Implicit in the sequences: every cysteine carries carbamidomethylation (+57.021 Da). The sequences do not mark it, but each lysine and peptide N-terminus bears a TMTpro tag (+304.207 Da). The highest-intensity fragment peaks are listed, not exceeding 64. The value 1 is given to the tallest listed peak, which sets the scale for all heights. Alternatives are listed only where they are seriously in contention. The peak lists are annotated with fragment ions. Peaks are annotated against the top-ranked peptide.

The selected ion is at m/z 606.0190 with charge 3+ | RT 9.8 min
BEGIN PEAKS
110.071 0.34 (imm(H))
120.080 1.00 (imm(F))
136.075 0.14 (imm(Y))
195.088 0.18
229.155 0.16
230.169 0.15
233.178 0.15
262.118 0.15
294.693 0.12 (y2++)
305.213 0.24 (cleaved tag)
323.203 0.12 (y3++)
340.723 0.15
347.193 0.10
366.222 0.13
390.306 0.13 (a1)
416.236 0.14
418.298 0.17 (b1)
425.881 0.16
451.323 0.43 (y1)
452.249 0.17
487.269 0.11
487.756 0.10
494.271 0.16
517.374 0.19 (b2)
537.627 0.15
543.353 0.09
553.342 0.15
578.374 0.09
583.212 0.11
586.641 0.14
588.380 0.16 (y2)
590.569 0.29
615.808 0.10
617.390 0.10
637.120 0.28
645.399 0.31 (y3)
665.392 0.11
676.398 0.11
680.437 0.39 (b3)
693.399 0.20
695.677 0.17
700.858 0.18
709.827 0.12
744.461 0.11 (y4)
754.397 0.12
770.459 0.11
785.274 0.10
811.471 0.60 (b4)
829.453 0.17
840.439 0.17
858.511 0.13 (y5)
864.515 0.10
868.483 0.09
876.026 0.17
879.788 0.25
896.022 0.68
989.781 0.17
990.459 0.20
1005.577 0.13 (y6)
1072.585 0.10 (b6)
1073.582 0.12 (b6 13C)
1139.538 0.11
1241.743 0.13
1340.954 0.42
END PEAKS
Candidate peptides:
1. LVYMFNVGHK	0.99
Mods: only the fixed ones
Calculated monoisotopic mass: 1815.0362 Da
Precursor error: -0.6 ppm
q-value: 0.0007
Protein: Laminin subunit alpha-4 (LAMA4, Q16363)
Species: Homo sapiens

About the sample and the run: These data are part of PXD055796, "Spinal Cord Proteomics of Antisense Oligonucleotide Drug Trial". Derived from Homo sapiens. The protein sample was treated with trypsin for digestion. Tandem mass spectra were obtained on Orbitrap Astral by means of HCD fragmentation.